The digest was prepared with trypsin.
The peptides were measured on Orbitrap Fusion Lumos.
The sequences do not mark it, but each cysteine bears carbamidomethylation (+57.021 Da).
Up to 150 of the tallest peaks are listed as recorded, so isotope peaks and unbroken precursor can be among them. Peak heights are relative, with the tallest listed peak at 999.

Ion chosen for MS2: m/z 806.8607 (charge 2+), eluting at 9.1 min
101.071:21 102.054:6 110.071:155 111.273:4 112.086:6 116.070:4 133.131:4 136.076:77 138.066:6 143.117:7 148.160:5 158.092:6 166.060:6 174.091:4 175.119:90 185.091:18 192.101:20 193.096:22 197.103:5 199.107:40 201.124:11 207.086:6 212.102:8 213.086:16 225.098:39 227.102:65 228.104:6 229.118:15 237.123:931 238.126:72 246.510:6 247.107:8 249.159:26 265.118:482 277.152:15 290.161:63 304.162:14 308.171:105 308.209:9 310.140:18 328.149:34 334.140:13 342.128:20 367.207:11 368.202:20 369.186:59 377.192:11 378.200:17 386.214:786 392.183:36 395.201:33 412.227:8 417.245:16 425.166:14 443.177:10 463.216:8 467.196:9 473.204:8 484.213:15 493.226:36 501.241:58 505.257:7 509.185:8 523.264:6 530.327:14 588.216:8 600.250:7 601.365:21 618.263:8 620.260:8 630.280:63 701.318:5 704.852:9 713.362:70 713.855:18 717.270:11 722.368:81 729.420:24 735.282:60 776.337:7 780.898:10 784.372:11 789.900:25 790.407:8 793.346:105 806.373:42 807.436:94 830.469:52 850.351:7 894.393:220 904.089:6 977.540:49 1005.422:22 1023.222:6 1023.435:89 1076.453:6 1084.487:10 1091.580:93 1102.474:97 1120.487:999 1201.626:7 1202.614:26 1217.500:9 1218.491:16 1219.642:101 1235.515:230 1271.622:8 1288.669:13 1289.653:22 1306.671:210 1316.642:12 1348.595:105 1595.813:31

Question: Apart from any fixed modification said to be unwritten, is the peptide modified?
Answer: No, there is none to report.

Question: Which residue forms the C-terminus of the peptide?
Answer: Arginine [R].

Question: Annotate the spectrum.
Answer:
m/z 102.05: imm(E)
m/z 112.09: imm(R-NH3)
m/z 136.08: imm(Y)
m/z 158.09: y1-NH3
m/z 175.12: y1
m/z 185.09: int DP-CO
m/z 199.11: int PE-CO
m/z 201.12: int ID-CO
m/z 212.10: int PN
m/z 213.09: int DP
m/z 227.10: int PE
m/z 228.10: int PE isotope
m/z 229.12: int ID
m/z 237.12: a2
m/z 238.13: a2 isotope
m/z 247.11: b2-H2O
m/z 249.16: int YI-CO
m/z 265.12: b2
m/z 277.15: int YI
m/z 310.14: int PET-H2O
m/z 328.15: int PET
m/z 342.13: int DPE
m/z 368.20: y3-H2O
m/z 369.19: y3-NH3
m/z 378.20: b3
m/z 386.21: y3
m/z 392.18: int YID
m/z 443.18: int DPET
m/z 484.21: y4-NH3
m/z 493.23: b4
m/z 501.24: y4
m/z 509.19: int TYED
m/z 618.26: y10^2+
m/z 630.28: y5
m/z 701.32: b6-H2O
m/z 735.28: int PETYED
m/z 793.35: y6
m/z 894.39: y7
m/z 1005.42: y8-H2O
m/z 1023.44: y8
m/z 1102.47: y9-H2O
m/z 1120.49: y9
m/z 1217.50: y10-H2O
m/z 1218.49: y10-NH3
m/z 1235.52: y10
m/z 1348.60: y11

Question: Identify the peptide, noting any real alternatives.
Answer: TYIDPETYEDPNR
Estimated probability: 0.99

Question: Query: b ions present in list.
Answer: b2, b3 and b4.

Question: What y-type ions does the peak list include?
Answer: y1, y3, y4, y5, y6, y7, y8, y9, y10 and y11.

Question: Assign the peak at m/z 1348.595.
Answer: That peak, m/z 1348.595, is y11: the last 11 residues (IDPETYEDPNR), charge 1+.

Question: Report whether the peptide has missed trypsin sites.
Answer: Zero missed sites.